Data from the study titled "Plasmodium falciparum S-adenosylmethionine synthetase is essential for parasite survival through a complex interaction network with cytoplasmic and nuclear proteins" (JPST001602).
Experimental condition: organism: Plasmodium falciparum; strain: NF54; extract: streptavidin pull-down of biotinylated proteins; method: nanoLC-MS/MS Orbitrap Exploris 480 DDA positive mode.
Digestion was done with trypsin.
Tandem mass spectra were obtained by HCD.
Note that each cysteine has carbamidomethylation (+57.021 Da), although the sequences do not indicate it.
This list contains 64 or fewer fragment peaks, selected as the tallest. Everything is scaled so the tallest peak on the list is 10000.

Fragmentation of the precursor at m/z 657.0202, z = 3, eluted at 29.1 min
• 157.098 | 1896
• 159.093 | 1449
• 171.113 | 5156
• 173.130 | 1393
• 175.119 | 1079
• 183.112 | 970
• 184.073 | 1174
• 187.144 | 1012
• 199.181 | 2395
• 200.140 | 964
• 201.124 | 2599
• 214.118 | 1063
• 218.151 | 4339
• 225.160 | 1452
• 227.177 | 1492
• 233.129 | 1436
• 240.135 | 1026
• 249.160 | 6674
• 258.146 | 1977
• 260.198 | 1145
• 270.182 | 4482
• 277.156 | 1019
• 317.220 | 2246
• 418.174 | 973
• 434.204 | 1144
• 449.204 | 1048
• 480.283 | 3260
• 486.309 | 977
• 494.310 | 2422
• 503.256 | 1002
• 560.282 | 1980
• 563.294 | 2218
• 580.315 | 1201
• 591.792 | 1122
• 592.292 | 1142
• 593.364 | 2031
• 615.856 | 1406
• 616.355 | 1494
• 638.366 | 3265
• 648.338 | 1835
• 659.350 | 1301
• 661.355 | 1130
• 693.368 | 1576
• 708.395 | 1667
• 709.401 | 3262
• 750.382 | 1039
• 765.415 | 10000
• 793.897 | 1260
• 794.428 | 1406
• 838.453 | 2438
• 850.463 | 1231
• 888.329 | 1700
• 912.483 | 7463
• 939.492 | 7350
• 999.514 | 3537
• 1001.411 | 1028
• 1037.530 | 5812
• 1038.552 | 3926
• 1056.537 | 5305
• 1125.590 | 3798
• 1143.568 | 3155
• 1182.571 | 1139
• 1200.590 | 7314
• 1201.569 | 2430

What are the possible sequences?
GVILSGGPYSVTEAGSPHLK
P(correct): 99%

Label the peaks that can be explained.
b2: 157.098
y2: 260.198
b3: 270.182
y4: 494.310
y11++: 563.294
y6: 638.366
y13++: 693.368
y7: 709.401
y15++: 750.382
y16++: 793.897
y8: 838.453
y9: 939.492
y10: 1038.552
y11: 1125.590
Likely interfering peptide: LGSGSFGDIYVAK (2+), giving b2 171.113, y2 218.151, b3 258.146, y3 317.220, y4 480.283, y5 593.364, y6 708.395, y7 765.415, y8 912.483, y9 999.514, y10 1056.537, y11 1143.568, y12 1200.590